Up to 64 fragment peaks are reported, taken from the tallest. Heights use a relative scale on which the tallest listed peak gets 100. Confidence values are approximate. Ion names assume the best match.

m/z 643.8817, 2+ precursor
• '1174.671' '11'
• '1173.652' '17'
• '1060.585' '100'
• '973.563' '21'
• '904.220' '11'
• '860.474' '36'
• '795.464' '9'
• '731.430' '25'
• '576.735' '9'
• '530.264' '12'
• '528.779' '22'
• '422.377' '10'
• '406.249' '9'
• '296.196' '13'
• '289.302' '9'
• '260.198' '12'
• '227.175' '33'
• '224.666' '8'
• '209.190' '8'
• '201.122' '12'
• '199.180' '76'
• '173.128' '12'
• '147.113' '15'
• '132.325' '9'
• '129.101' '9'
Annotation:
  147.113 y1
  260.198 y2
  731.430 y6
  860.474 y7
  973.563 y8
  1060.585 y9
  227.175 b2
  129.101 y1-H2O
  296.196 b3-H2O
  199.180 a2
  173.128 int. LS-CO
  201.122 int. LS
Peptide: ILSLEEQTLLK
Confidence: 99%
Calculated monoisotopic mass: 1285.7493 Da
Mass error: -0.4 ppm
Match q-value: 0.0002
Protein's organism: Eubacterium maltosivorans
Neutral mass: 1285.749 Da
Residues the ladder does not order: E6-L9

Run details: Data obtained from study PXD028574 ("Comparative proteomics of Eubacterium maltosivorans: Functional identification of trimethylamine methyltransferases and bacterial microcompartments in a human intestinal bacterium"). Sample from Eubacterium maltosivorans. The sample: material: cells; medium: basal medium with 2.5 g/L peptone and 2.5 g/L yeast extract; time: late exponential phase. Enzyme used for proteolysis: trypsin. Measured on Orbitrap Exploris 480 (HCD).